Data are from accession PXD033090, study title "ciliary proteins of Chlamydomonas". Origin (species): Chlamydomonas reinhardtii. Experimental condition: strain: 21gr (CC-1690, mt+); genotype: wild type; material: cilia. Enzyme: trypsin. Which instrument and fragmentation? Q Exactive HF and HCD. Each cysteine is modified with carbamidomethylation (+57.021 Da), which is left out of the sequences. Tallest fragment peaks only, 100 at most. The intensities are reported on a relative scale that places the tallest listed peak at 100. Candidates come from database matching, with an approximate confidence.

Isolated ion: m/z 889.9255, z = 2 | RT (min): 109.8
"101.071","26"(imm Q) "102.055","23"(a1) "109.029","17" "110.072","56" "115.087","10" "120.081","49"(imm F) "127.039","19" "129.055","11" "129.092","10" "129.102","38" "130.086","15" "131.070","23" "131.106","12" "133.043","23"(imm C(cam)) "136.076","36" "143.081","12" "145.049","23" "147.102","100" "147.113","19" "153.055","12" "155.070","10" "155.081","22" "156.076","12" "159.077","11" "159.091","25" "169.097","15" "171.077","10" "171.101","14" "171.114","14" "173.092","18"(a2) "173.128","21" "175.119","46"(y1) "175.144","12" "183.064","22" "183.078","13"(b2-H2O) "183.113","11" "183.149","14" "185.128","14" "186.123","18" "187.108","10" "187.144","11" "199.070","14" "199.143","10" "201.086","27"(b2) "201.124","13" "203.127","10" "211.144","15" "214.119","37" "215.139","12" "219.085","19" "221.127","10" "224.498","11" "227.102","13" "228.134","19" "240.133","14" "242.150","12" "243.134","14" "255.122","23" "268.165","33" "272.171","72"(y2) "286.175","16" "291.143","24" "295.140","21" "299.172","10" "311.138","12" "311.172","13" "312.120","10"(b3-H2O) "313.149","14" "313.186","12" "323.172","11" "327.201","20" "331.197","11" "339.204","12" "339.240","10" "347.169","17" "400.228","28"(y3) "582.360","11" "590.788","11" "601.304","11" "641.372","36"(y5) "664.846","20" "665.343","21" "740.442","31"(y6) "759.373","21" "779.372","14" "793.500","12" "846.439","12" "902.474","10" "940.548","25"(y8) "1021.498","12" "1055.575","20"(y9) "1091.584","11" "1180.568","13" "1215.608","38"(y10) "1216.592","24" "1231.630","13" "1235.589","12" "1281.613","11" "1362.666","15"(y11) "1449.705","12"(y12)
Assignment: EAESFCN(deam)SLVQLQPR
Conf.: almost certain
Other possibilities: nothing close
PTMs: deamidation on N7
Elemental formula: C75H119N21O27S
Monoisotopic mass: 1777.8305 Da
Share of listed intensity explained: 27%
Cleavages seen: 11 of 14
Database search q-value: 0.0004
Observed mass: 1777.836 Da